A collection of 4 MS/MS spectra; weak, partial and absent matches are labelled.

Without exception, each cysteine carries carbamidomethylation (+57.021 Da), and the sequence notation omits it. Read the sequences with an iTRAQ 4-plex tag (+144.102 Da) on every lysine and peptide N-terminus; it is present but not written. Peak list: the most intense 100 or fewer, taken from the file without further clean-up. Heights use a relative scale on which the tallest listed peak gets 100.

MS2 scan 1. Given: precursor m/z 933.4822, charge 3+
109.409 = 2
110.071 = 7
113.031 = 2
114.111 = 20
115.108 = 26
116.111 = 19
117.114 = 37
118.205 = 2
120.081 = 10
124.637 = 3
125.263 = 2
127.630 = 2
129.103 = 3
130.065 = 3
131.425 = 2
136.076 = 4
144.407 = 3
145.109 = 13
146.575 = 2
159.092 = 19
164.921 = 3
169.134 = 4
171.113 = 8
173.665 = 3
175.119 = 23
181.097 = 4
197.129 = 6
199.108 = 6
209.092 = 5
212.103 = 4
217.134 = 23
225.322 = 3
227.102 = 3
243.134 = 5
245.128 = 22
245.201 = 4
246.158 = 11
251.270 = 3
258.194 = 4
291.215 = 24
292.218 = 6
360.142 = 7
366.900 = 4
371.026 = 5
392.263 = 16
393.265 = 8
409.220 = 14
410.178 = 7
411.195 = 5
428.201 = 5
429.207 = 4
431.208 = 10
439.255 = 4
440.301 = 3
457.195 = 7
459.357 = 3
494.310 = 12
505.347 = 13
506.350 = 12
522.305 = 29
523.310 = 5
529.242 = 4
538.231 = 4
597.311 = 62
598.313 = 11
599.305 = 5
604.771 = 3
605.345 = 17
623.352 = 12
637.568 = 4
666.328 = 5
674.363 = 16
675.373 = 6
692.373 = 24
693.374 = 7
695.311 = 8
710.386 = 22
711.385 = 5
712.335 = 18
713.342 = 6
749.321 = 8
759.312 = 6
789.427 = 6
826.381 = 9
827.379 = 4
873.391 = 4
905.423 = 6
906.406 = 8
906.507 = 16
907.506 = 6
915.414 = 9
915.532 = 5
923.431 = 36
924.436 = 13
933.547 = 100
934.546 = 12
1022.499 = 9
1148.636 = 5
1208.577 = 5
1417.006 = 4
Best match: TYLTSPVLEPTPFWVPNN[+0.9840]GIHDR (99%)
PTMs: deamidation on N18 | Molecular formula: C127[13C]3H192N31[15N]O37 | Precursor error: +1.8 ppm | Protein's organism: Mus musculus
Peaks accounted for:
y1	175.119
y5	597.311
y6	712.335
y7	826.381
y8	923.431
y9	1022.499
y10	1208.577
b1	246.158
b2	409.220
b3	522.305
b4	623.352
b5	710.386
b7	906.507
b9	1148.636
y3-NH3	410.178
y6-NH3	695.311
y8-H2O	905.423
y8-NH3	906.406
b4-H2O	605.345
b5-H2O	692.373
b6-H2O	789.427
a3	494.310
PV-CO internal	169.134
GI internal	171.113
PT-H2O internal	181.097
PV internal	197.129
PT internal	199.108
EP-H2O internal	209.092
PN internal	212.103
PF-CO internal	217.134
EP internal	227.102
LE internal	243.134
PF internal	245.128
PFW internal	431.208
PVLE internal	439.255
immonium H	110.071
immonium F	120.081
immonium Y	136.076
immonium W	159.092
cleaved tag	145.109
reporter ion	114.111
reporter ion	115.108
reporter ion	116.111
reporter ion	117.114
b3 isotope	523.310
y5 isotope	598.313
b5-H2O isotope	693.374
b5 isotope	711.385
y6 isotope	713.342
y7 isotope	827.379
b7 isotope	907.506
y8 isotope	924.436

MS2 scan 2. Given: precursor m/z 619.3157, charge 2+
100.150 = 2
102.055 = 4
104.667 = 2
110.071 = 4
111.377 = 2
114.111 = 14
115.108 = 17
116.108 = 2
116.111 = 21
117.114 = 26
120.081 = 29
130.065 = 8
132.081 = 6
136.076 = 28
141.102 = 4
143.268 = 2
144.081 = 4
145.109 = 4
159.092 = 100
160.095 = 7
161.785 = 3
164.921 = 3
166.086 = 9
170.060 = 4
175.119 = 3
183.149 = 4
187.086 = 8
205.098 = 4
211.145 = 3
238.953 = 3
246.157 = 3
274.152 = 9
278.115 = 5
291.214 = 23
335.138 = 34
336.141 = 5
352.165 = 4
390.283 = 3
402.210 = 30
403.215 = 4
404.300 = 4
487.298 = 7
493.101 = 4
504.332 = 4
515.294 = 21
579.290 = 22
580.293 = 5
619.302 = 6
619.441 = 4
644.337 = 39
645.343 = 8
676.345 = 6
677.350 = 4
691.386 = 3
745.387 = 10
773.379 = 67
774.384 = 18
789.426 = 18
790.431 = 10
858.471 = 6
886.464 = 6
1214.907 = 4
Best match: EQLEEIWF (99%)
PTMs: only the fixed ones | Molecular formula: C56[13C]3H84N11[15N]O17 | Precursor error: +1.6 ppm | Protein's organism: Mus musculus
Peaks accounted for:
y1	166.086
y2	352.165
b1	274.152
b2	402.210
b3	515.294
b4	644.337
b5	773.379
b6	886.464
a1	246.157
a3	487.298
a5	745.387
a6	858.471
immonium E	102.055
immonium F	120.081
immonium W	159.092
cleaved tag	145.109
reporter ion	114.111
reporter ion	115.108
reporter ion	116.108
reporter ion	116.111
reporter ion	117.114
immonium W isotope	160.095
b2 isotope	403.215
b4 isotope	645.343
b5 isotope	774.384

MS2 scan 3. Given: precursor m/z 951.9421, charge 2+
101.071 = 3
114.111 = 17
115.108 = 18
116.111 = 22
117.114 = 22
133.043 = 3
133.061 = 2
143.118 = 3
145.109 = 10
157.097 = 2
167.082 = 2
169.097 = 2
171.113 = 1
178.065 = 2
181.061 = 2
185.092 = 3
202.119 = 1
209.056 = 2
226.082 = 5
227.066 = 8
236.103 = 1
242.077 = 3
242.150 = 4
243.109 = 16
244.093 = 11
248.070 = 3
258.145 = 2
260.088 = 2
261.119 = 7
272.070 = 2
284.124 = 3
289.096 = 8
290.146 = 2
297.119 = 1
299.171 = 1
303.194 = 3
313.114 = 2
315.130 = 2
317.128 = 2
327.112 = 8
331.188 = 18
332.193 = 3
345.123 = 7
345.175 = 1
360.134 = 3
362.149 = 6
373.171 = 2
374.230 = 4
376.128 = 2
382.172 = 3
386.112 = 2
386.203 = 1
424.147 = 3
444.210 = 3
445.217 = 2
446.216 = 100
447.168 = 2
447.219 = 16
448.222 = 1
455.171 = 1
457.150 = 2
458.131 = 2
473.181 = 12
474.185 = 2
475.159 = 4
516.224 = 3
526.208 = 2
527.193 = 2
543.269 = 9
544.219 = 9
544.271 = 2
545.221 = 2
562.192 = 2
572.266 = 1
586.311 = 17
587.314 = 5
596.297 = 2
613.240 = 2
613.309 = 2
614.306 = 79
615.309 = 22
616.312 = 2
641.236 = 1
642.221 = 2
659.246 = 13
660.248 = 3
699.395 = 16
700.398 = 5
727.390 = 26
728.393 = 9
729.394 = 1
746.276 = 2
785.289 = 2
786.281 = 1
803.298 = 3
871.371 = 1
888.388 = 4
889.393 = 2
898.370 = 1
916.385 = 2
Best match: WDPAIPSCQADSGLQN (70%) / another sequence or form (30%)
Peaks accounted for:
y1	133.061
y2	261.119
b1	331.188
b2	446.216
b3	543.269
b4	614.306
b5	727.390
y2-H2O	243.109
y2-NH3	244.093
b4-H2O	596.297
a1	303.194
a4	586.311
a5	699.395
GL-CO internal	143.118
PS-CO internal	157.097
PS-H2O internal	167.082
PA internal	169.097
GL internal	171.113
PS internal	185.092
DSG-H2O internal	242.077
LQ internal	242.150
SC internal	248.070
SGL internal	258.145
DSG internal	260.088
DPA internal	284.124
CQ internal	289.096
GLQ internal	299.171
QAD internal	315.130
PSC-H2O internal	327.112
PSC internal	345.123
CQA internal	360.134
DSGL internal	373.171
SCQ internal	376.128
SGLQ internal	386.203
SCQA internal	447.168
PSCQ internal	473.181
CQAD internal	475.159
PSCQA internal	544.219
PSCQAD internal	659.246
immonium Q	101.071
immonium C(cam)	133.043
cleaved tag	145.109
reporter ion	114.111
reporter ion	115.108
reporter ion	116.111
reporter ion	117.114
b1 isotope	332.193
b2 isotope	447.219
b2 2nd isotope	448.222
PSCQ internal isotope	474.185
b3 isotope	544.271
PSCQA internal isotope	545.221
a4 isotope	587.314
b4 isotope	615.309
b4 2nd isotope	616.312
PSCQAD internal isotope	660.248
a5 isotope	700.398
b5 isotope	728.393
b5 2nd isotope	729.394

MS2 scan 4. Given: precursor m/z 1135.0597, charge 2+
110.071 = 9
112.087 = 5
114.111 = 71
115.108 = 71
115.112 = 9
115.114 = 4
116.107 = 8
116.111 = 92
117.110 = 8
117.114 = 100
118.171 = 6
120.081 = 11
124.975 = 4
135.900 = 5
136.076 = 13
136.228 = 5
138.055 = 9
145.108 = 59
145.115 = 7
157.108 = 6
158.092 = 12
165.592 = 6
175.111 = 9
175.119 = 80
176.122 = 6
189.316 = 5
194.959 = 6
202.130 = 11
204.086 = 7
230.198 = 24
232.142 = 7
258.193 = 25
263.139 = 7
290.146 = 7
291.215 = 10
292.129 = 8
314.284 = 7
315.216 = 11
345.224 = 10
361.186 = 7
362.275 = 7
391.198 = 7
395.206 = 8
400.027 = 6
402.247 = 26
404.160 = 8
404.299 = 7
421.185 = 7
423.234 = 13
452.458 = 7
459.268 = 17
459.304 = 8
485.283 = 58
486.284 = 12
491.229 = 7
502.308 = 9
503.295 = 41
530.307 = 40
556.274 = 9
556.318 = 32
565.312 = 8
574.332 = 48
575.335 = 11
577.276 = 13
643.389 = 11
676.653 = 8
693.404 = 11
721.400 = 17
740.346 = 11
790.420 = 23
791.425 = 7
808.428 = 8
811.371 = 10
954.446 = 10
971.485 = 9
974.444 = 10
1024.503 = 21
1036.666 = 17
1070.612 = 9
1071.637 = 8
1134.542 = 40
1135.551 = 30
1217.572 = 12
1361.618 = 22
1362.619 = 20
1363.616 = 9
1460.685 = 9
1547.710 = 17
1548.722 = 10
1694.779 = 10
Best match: ISGTAFSVGSGSVYAYGVMDR selected as M+1 (99%)
PTMs: only the fixed ones | Molecular formula: C97[13C]3H154N25[15N]O32S | Protein's organism: Mus musculus
Peaks accounted for:
y1	175.119
y2	290.146
y3	421.185
y5	577.276
y6	740.346
y7	811.371
y8	974.444
y11	1217.572
y13	1361.618
y14	1460.685
y15	1547.710
y16	1694.779
b1	258.193
b2	345.224
b3	402.247
b4	503.295
b5	574.332
b6	721.400
b7	808.428
y1-H2O	157.108
y1-NH3	158.092
y3-NH3	404.160
b4-H2O	485.283
b5-H2O	556.318
b7-H2O	790.420
a1	230.198
a6	693.404
VY internal	263.139
AYG internal	292.129
FSVG internal	391.198
immonium R-NH3	112.087
immonium F	120.081
immonium Y	136.076
cleaved tag	145.108
reporter ion	114.111
reporter ion	115.108
reporter ion	115.112
reporter ion	115.114
reporter ion	116.107
reporter ion	116.111
reporter ion	117.110
reporter ion	117.114
y1 isotope	176.122
b4-H2O isotope	486.284
b5 isotope	575.335
b7-H2O isotope	791.425
y13 isotope	1362.619
y13 2nd isotope	1363.616
y15 isotope	1548.722

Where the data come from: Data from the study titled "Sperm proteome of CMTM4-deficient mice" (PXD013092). Sample: Mus musculus. The proteins underwent trypsin digestion. Acquired on Q Exactive.